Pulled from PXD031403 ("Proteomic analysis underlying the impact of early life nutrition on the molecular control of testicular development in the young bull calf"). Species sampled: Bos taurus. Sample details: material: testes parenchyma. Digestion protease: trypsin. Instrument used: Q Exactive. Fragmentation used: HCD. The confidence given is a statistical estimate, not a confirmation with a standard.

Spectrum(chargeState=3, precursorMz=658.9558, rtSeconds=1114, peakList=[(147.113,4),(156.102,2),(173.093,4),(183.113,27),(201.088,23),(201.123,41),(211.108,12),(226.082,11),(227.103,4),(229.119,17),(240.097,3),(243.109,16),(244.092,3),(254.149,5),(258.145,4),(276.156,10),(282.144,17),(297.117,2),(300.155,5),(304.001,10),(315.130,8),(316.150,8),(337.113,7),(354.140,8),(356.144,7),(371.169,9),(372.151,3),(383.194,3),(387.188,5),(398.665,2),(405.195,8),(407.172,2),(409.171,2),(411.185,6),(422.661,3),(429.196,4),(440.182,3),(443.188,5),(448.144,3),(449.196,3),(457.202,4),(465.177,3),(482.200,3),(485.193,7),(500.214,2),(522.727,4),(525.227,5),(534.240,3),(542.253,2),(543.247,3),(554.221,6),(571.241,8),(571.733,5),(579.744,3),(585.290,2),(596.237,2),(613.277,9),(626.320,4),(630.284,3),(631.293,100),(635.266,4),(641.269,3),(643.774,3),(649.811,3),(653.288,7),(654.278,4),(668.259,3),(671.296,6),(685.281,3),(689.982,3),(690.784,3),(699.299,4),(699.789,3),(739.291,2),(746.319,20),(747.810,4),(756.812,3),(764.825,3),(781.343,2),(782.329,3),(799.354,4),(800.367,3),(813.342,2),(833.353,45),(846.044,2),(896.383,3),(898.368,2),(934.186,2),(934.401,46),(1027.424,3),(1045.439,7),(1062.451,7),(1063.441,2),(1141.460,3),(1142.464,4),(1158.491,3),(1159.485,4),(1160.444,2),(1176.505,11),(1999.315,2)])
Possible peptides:
  EVAENQQNQTSDPEEEK: near certain
Chemical formula: C78H123N23O37 | Calculated monoisotopic mass: 1973.8450 Da | Precursor mass error: +0.3 ppm | Explained intensity: 74% | Backbone bonds with an ion: 15 of 16 | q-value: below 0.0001 | Species: Bos taurus | Order not fixed by the main ion series: E1-V2
Peak assignments:
147.113	y1
173.093	internal AE-CO
201.088	internal AE
201.123	a2
211.108	b2-H2O
226.082	internal EN-H2O
227.103	internal PE
229.119	b2
243.109	internal NQ
244.092	internal EN
258.145	y2-H2O
276.156	y2
282.144	b3-H2O
297.117	internal AEN-H2O
300.155	b3
315.130	internal AEN
316.150	y5(2+)
354.140	internal ENQ-H2O
356.144	internal PEE
371.169	internal NQQ
372.151	internal ENQ
387.188	y3-H2O
405.195	y3
411.185	b4-H2O
429.196	b4
443.188	internal AENQ
522.727	y9-H2O(2+)
525.227	b5-H2O
534.240	y4
543.247	b5
579.744	y10-H2O(2+)
613.277	y5-H2O
631.293	y5
643.774	y11-H2O(2+)
653.288	p-NH3(3+)
654.278	b6-NH3
671.296	b6
746.319	y6
764.825	y13-H2O(2+)
781.343	b7-H2O
782.329	b7-NH3
799.354	b7
833.353	y7
896.383	b8-NH3
934.401	y8
1045.439	y9-NH3
1062.451	y9
1158.491	y10-H2O
1159.485	y10-NH3
1176.505	y10